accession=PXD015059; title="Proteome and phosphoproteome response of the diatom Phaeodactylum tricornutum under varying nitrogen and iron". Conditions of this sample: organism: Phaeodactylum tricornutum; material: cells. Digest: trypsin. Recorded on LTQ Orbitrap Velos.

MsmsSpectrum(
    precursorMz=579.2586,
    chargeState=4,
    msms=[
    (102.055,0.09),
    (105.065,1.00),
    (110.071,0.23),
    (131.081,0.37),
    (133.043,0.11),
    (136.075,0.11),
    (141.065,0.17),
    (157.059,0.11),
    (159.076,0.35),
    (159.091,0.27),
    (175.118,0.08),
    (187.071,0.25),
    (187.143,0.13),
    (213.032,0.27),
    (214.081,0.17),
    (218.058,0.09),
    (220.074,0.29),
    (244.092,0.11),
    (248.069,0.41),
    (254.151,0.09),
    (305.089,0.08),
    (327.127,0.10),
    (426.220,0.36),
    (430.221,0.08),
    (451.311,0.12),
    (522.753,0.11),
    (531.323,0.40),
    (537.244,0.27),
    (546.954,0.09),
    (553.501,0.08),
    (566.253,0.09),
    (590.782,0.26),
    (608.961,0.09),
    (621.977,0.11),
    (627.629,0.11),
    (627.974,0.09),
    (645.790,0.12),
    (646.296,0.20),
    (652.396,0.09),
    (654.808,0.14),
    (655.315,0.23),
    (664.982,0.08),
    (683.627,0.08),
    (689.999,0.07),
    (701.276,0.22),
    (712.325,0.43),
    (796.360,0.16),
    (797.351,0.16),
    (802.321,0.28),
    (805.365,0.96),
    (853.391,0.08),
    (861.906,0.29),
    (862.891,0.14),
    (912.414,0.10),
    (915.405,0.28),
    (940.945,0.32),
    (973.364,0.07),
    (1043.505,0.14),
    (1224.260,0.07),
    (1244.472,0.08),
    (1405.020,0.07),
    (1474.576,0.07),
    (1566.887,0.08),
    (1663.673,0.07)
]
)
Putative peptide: SC(cam)GEGTIWDQHKLTC(cam)DHNR
Certainty: confident, 99%
PTMs: carbamidomethylation on C2 and carbamidomethylation on C15
Molecular formula: C94H144N32O33S2
Precursor mass error: +1.6 ppm
Share of listed intensity explained: 61%
Measured neutral mass: 2313.005 Da
Ions assigned: 102.055 -> imm(E) | 110.071 -> imm(H) | 131.081 -> int. GT-CO | 133.043 -> imm(C(cam)) | 141.065 -> int. GT-H2O | 159.076 -> int. GT | 159.091 -> imm(W) | 175.118 -> y1 | 187.071 -> int. GE | 218.058 -> int. C(cam)G | 220.074 -> a2 | 244.092 -> int. DQ | 248.069 -> b2 | 305.089 -> b3 | 426.220 -> y3 | 537.244 -> y12 3+ | 590.782 -> y9 2+ | 627.629 -> y15 3+ | 646.296 -> y10-NH3 2+ | 654.808 -> y10 2+ | 701.276 -> y5 | 712.325 -> y11 2+ | 796.360 -> y12-H2O 2+ | 802.321 -> y6 | 805.365 -> y12 2+ | 853.391 -> y13-NH3 2+ | 861.906 -> y13 2+ | 915.405 -> y7 | 940.945 -> y15 2+ | 1043.505 -> y8